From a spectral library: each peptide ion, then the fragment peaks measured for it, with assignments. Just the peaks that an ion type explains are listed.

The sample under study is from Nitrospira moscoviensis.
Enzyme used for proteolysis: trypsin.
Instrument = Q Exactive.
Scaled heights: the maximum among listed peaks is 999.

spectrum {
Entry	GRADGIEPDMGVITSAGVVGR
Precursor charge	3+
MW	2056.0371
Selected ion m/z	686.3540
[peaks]
157.097;82 <internal GV>
158.092;128 <y1-NH3>
175.120;563 <y1>
185.092;88 <internal PD-CO>
187.144;271 <internal IT-CO>
197.129;111 <internal IT-H2O>
213.088;383 <internal PD>
215.115;105 <y2-NH3>
215.139;249 <internal IT>
228.134;142 <internal AGV>
232.141;144 <y2>
331.210;161 <y3>
400.193;195 <b4>
487.300;588 <y5>
542.305;85 <a6>
550.250;115 <b11++>
558.337;402 <y6>
570.302;145 <b6>
645.369;670 <y7>
699.342;629 <b7>
746.416;999 <y8>
859.501;825 <y9>
893.414;104 <b9-H2O>
911.424;420 <b9>
1015.591;204 <y11>
1099.483;667 <b11>
1170.559;291 <a12>
1198.547;345 <b12>
}
P(correct): 0.99

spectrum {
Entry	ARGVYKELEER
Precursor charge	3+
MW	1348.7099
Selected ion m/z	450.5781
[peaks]
102.055;341 <Imm-E>
112.087;153 <Imm-R-NH3>
136.076;913 <Imm-Y>
158.093;185 <y1-NH3>
175.119;932 <y1>
211.119;199 <b2-NH3>
228.147;117 <b2>
285.167;123 <b3>
287.134;103 <y2-NH3>
304.161;732 <y2>
356.241;391 <a4>
367.207;107 <b4-NH3>
384.236;594 <b4>
393.716;172 <b7-H2O++>
402.722;262 <b7++>
415.194;143 <y3-H2O>
433.203;546 <y3>
519.305;900 <a5>
546.288;875 <y4>
547.298;999 <b5>
657.322;230 <y5-H2O>
804.430;110 <b7>
}
P(correct): 0.99

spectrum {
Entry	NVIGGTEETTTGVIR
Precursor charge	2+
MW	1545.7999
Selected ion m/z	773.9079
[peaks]
112.087;47 <Imm-R-NH3>
143.117;138 <internal IG-CO>
171.113;115 <internal IG>
175.119;247 <y1>
186.124;999 <a2>
214.119;777 <b2>
288.203;49 <y2>
327.204;170 <b3>
444.297;46 <y4>
545.342;56 <y5>
646.388;57 <y6>
876.485;113 <y8>
1005.517;101 <y9>
1106.559;50 <y10>
1163.587;89 <y11>
1202.608;54 <y12-H2O>
1220.612;543 <y12>
1333.698;131 <y13>
1334.701;177 <y13 iso1>
}
P(correct): 0.99

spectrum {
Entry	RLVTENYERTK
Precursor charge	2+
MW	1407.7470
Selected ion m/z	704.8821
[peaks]
112.088;258 <Imm-R-NH3>
129.102;509 <y1-H2O>
130.086;82 <y1-NH3>
136.076;241 <Imm-Y>
147.113;193 <y1>
248.162;123 <y2>
253.166;170 <b2-NH3>
369.262;110 <b3>
387.234;95 <y3-NH3>
404.263;299 <y3>
581.306;164 <b9++>
581.805;216 <b9++ iso1>
599.355;194 <b5>
695.879;362 <precursor-H2O++>
696.369;999 <y5>
713.398;152 <b6>
810.421;165 <y6>
977.514;119 <a8>
1005.495;318 <b8>
1022.510;112 <y8-H2O>
1040.494;131 <y8>
1139.559;146 <y9>
}
P(correct): 0.99

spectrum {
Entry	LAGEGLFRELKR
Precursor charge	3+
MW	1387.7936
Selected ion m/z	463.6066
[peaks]
101.072;78 <internal AG-CO>
102.056;100 <Imm-E>
112.088;89 <Imm-R-NH3>
120.081;240 <Imm-F>
129.066;82 <internal AG>
157.134;770 <a2>
158.093;94 <y1-NH3>
159.077;64 <internal GE-CO>
175.119;999 <y1>
185.129;315 <b2>
187.072;83 <internal GE>
244.094;131 <internal GEG>
261.160;63 <internal LF>
416.296;80 <y3>
501.297;59 <y8-NH3++>
509.812;221 <y8++>
545.339;70 <y4>
574.333;55 <y9++>
594.336;111 <y10-NH3++>
602.845;793 <y10++>
629.848;96 <y11-NH3++>
638.364;762 <y11++>
831.491;122 <y6-NH3>
}
P(correct): 0.99